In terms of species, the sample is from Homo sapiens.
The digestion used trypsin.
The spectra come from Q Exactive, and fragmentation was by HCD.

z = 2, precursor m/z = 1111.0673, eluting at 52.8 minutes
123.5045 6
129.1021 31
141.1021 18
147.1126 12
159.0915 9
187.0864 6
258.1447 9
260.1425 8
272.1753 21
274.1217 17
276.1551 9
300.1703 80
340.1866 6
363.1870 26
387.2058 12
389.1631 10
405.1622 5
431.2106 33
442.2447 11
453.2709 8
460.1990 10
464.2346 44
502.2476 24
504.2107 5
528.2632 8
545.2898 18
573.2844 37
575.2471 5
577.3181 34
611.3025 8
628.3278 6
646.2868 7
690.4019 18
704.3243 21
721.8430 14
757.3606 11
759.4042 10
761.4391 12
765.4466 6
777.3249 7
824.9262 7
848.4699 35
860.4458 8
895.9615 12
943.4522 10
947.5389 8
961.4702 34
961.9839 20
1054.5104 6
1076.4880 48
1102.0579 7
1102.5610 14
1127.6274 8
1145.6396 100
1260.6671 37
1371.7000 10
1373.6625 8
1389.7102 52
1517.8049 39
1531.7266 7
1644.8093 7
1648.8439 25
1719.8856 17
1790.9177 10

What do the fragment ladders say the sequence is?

In neutral form, the 2+ precursor at m/z 1111.0673 has a mass of 2220.120 Da.

y series, reading in from the C-terminus, initial value water plus a proton (19.018):
y1 147.1126: +128.0948 = K
y2 276.1551: +129.0425 = E
y3 363.1870: +87.0319 = S
y4 464.2346: +101.0476 = T
y5 577.3181: +113.0835 = L/I
y6 690.4019: +113.0838 = L/I
y7 761.4391: +71.0372 = A
y8 848.4699: +87.0308 = S
y9 947.5389: +99.0690 = V
y11 1145.6396: +198.1007 = a gap consistent with P + T
y12 1260.6671: +115.0275 = D
y13 1389.7102: +129.0431 = E
y14 1517.8049: +128.0947 = K
y15 1648.8439: +131.0390 = M
y16 1719.8856: +71.0417 = A
y17 1790.9177: +71.0321 = A
Beyond the last y ion, up to the whole peptide (MH+): 430.21 = a gap that this step does not resolve

b series (read from the N-terminus; start 1.007, a proton):
b2 300.1703: +299.1630 = a gap consistent with L/I + W
b3 431.2106: +131.0403 = M
b4 502.2476: +71.0370 = A
b5 573.2844: +71.0368 = A
b6 704.3243: +131.0399 = M
b8 961.4702: +257.1459 = a gap consistent with E + K, or R + T
b9 1076.4880: +115.0178 = D
b? 1373.6625: +297.1745 = a gap that this step does not resolve
b? 1531.7266: +158.0641 = a gap consistent with A + S, or G + T
b? 1644.8093: +113.0827 = L/I

Result: [gap 299.1630]MAAMKED[gap 198.1007]VSALLTSEK, incomplete where a mass is shown. Mass does not tell L from I, so L stands for either.

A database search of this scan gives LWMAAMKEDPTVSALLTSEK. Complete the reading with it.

Gap 299.1630 -> LW (299.163)
Gap 198.1007 -> PT (198.100)
Its calculated mass is 2220.117 Da, and the precursor gives 2220.120.

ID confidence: 99%
Labelled peaks: 129.1021 y1-H2O | 147.1126 y1 | 159.0915 Imm-W | 258.1447 y2-H2O | 260.1425 internal MK | 272.1753 a2 | 274.1217 internal MAA | 276.1551 y2 | 300.1703 b2 | 363.1870 y3 | 389.1631 internal WMA | 405.1622 internal MAAM | 431.2106 b3 | 460.1990 internal WMAA | 464.2346 y4 | 502.2476 b4 | 504.2107 internal MKED | 545.2898 a5 | 573.2844 b5 | 577.3181 y5 | 690.4019 y6 | 704.3243 b6 | 721.8430 b13-H2O++ | 757.3606 b14-H2O++ | 759.4042 y14++ | 761.4391 y7 | 824.9262 y15++ | 848.4699 y8 | 860.4458 y16++ | 895.9615 y17++ | 943.4522 b8-H2O | 947.5389 y9 | 961.4702 b8 | 1076.4880 b9 | 1102.0579 parent-H2O++ | 1102.5610 parent-NH3++ | 1127.6274 y11-H2O | 1145.6396 y11 | 1260.6671 y12 | 1371.7000 y13-H2O | 1373.6625 b12 | 1389.7102 y13 | 1517.8049 y14 | 1531.7266 b14 | 1644.8093 b15 | 1648.8439 y15 | 1719.8856 y16 | 1790.9177 y17